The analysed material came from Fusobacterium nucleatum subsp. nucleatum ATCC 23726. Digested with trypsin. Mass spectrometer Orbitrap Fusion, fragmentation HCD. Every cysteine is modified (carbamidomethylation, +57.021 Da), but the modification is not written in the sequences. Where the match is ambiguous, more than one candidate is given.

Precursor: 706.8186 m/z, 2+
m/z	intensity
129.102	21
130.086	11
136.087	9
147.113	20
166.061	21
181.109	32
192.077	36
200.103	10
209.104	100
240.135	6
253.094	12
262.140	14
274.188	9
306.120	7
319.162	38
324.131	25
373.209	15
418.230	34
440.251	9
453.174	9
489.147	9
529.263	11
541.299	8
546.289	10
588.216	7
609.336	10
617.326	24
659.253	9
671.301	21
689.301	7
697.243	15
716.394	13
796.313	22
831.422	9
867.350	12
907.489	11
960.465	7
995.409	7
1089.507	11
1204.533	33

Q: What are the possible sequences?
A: AHDEEN[Deamidated]VAQVGDK
Probability: 99%

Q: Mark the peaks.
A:
129.102	y1-H2O+
130.086	y1-NH3+
147.113	y1+
181.109	a2+
200.103	internal AQ
209.104	b2+
253.094	internal HD
262.140	y2+
306.120	b3-H2O+
319.162	y3+
324.131	b3+
418.230	y4+
453.174	b4+
489.147	internal DEEN[Deamidated]
529.263	y5-NH3+
546.289	y5+
617.326	y6+
671.301	y12++
697.243	b6+
716.394	y7+
796.313	b7+
831.422	y8+
867.350	b8+
960.465	y9+
995.409	b9+
1089.507	y10+
1204.533	y11+

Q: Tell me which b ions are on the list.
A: b2, b3, b4, b6, b7, b8 and b9.

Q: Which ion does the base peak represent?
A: The peak at m/z 209.104 comes from b2+, that is, the first 2 residues (AH), charge 1+.

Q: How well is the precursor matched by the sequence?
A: The error is +0.8 ppm, given a calculated m/z of 706.8181.